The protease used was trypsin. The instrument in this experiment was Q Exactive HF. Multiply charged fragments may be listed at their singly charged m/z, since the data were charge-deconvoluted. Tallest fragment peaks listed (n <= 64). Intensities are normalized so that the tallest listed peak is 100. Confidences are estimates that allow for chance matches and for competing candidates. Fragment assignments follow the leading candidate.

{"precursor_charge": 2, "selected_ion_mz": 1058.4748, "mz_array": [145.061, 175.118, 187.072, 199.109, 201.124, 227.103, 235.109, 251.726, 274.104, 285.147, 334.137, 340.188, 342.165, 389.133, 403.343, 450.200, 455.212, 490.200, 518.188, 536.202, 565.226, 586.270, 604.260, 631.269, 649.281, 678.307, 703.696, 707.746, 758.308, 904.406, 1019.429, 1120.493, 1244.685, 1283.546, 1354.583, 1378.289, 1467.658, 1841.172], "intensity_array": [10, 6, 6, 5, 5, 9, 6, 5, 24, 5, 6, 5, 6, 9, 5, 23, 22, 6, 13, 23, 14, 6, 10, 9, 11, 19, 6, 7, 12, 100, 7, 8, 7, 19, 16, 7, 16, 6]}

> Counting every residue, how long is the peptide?
19 residues long.

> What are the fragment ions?
b2 at 145.06 | internal-GE at 187.07 | internal-PE-CO at 199.11 | internal-PE at 227.10 | internal-AY at 235.11 | b3 at 274.10 | internal-GEF at 334.14 | internal-PEL at 340.19 | y4 at 450.20 | internal-DPEL at 455.21 | b5-H2O at 518.19 | b5 at 536.20 | y5 at 565.23 | b6-H2O at 631.27 | b6 at 649.28 | y6 at 678.31 | y8 at 904.41 | y9 at 1019.43 | y10 at 1120.49 | y11 at 1283.55 | y12 at 1354.58 | y13 at 1467.66

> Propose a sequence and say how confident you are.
{"SGEFDIIAYTDPELDMGDK": "firm, 99%"}

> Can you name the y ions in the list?
y4, y5, y6, y8, y9, y10, y11, y12 and y13.

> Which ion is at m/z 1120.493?
What appears at m/z 1120.493 is y10, namely the last 10 residues (TDPELDMGDK), charge 1+.

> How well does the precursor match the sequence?
The calculated m/z equals 1058.4750; accordingly, the error equals -0.2 ppm.

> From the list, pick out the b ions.
b2, b3, b5 and b6.